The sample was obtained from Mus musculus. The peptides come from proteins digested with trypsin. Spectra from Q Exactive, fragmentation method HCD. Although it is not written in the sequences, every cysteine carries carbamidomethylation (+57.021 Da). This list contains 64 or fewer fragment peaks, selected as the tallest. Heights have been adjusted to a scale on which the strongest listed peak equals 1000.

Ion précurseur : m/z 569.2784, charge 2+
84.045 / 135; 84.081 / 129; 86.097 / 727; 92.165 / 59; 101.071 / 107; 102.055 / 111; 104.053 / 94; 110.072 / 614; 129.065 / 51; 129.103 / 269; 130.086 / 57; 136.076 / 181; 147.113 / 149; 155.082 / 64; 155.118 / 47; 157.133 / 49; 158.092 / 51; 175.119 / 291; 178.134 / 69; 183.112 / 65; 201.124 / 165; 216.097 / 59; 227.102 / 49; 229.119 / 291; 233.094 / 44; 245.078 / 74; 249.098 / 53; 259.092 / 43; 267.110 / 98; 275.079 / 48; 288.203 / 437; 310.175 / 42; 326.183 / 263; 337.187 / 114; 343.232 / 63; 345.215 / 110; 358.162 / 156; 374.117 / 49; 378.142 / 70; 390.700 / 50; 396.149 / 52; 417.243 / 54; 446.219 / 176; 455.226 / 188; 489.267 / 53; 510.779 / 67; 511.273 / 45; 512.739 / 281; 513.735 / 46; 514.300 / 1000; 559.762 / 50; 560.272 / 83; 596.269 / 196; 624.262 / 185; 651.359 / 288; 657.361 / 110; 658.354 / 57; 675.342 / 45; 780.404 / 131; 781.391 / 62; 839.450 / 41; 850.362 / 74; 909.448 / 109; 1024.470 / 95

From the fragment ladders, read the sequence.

The precursor ion (m/z 569.2784, charge 2+) has a neutral mass of 1136.542 Da.

The y series is read from the C-terminus and starts from water plus a proton (19.018):
y1 175.119: +156.101 = R
y2 288.203: +113.084 = L/I
y3 417.243: +129.040 = E
y4 514.300: +97.057 = P
y5 651.359: +137.059 = H
y6 780.404: +129.045 = E
y7 909.448: +129.044 = E
y8 1024.470: +115.022 = D
Taking the last y ion from MH+ leaves 113.08 = L/I

Here is the b series, read from the N-terminus and starting from a proton (1.007):
b2 229.119: +228.112 = a gap, perhaps D + L/I, or E + V, or M + P
b3 358.162: +129.043 = E
b5 624.262: +266.100 = a gap, perhaps E + H
b7 850.362: +226.100 = a gap, perhaps E + P
The whole peptide (MH+ - H2O) lies 269.18 above the last b ion, matching a gap, perhaps L/I + R

The peptide comes out as LDEEHPELR, calculated mass 1136.546 Da. These steps cannot tell L from I.

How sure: 99%
Explained peaks: Imm-E-H2O = 84.05, Imm-L/I = 86.10, Imm-E = 102.06, Imm-H = 110.07, y1-NH3 = 158.09, y1 = 175.12, a2 = 201.12, int. PE = 227.10, b2 = 229.12, int. DE = 245.08, int. EH-H2O = 249.10, int. EE = 259.09, int. EH = 267.11, y2 = 288.20, y5²⁺ = 326.18, b3 = 358.16, int. DEE = 374.12, int. EEH-H2O = 378.14, int. EEH = 396.15, y3 = 417.24, y7-H2O²⁺ = 446.22, y7²⁺ = 455.23, y8²⁺ = 512.74, y4 = 514.30, precursor-H2O²⁺ = 560.27, a5 = 596.27, b5 = 624.26, y5 = 651.36, y6 = 780.40, b7 = 850.36, y7 = 909.45, y8 = 1024.47